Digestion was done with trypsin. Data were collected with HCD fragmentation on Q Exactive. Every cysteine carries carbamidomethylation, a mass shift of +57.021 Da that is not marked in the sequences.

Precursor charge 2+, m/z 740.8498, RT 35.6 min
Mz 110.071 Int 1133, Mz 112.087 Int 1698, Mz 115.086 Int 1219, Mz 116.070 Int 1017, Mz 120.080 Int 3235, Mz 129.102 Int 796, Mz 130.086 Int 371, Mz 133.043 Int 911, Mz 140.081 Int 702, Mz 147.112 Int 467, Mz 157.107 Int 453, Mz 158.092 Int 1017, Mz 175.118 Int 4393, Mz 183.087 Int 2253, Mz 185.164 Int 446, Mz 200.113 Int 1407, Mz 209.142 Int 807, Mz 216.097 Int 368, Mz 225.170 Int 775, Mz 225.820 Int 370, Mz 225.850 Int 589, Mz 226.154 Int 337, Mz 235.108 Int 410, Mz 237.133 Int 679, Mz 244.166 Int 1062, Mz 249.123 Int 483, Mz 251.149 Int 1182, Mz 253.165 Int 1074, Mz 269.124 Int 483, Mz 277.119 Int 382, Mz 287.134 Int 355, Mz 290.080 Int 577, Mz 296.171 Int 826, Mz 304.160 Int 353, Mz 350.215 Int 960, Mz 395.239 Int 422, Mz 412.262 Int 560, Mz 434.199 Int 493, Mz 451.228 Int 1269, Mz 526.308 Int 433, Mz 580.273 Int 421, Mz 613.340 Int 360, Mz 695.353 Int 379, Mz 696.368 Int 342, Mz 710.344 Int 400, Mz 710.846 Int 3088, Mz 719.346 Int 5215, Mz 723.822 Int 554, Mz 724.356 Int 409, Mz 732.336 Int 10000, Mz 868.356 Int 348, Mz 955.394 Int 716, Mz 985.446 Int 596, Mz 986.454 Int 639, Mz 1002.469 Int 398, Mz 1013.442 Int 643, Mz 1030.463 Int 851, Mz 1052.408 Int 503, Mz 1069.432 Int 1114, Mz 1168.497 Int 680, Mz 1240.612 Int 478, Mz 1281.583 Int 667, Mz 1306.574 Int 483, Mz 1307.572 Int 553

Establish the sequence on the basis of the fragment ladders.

Taking the precursor at m/z 740.8498 with its charge of 2+, we get a neutral mass of 1479.685 Da.

We read the y series from the C-terminus, starting from water plus a proton (19.018):
y1 175.118: +156.100 = R
y2 304.160: +129.042 = E
y3 451.228: +147.068 = F
y4 580.273: +129.045 = E
y6 868.356: +288.083 = tentatively C(+57.02) + Q, order unknown
y7 955.394: +87.038 = S
y8 1069.432: +114.038 = N
y9 1168.497: +99.065 = V
y10 1281.583: +113.086 = L/I
Gap between the last y ion and the whole peptide (MH+): 199.11 = tentatively A + Q, order unknown

b ladder, starting at 1.007 for a proton, read from the N-terminus:
b? 200.113: +199.106 = tentatively A + Q, order unknown
b? 412.262: +212.149 = tentatively L/I + V, order unknown
b? 526.308: +114.046 = N
b? 613.340: +87.032 = S
b? 1030.463: +417.123 = a gap of unknown composition
b? 1306.574: +276.111 = tentatively E + F, order unknown
Mass difference, last b ion to MH+ minus H2O: 156.11 = R

The steps fix {199.106}LVNS{288.083}EFER, where a mass stands for residues that they leave open. I and L are not distinguished.

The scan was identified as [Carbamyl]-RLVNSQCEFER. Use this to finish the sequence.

[Carbamyl]-R weighs 199.107, for the gap of 199.106.
QC[Carbamidomethyl] weighs 288.089, for the gap of 288.083.
Its calculated mass is 1479.689 Da, and the precursor gives 1479.685.

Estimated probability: 0.90
Peaks accounted for: 175.118 y1; 304.160 y2; 451.228 y3; 580.273 y4; 868.356 y6; 955.394 y7; 1069.432 y8; 1168.497 y9; 1281.583 y10; 200.113 b1; 412.262 b3; 526.308 b4; 613.340 b5; 1030.463 b8; 1306.574 b10; 157.107 y1-H2O; 158.092 y1-NH3; 287.134 y2-NH3; 434.199 y3-NH3; 1052.408 y8-NH3; 296.171 b2-NH3; 395.239 b3-NH3; 1013.442 b8-NH3; 1002.469 a8; 732.336 precursor-NH3++; 216.097 int. SQ; 249.123 int. EF-CO; 277.119 int. EF; 290.080 int. CE; 112.087 R-NH3 immonium; 120.080 F immonium; 133.043 C(cam) immonium; 1307.572 b10 iso1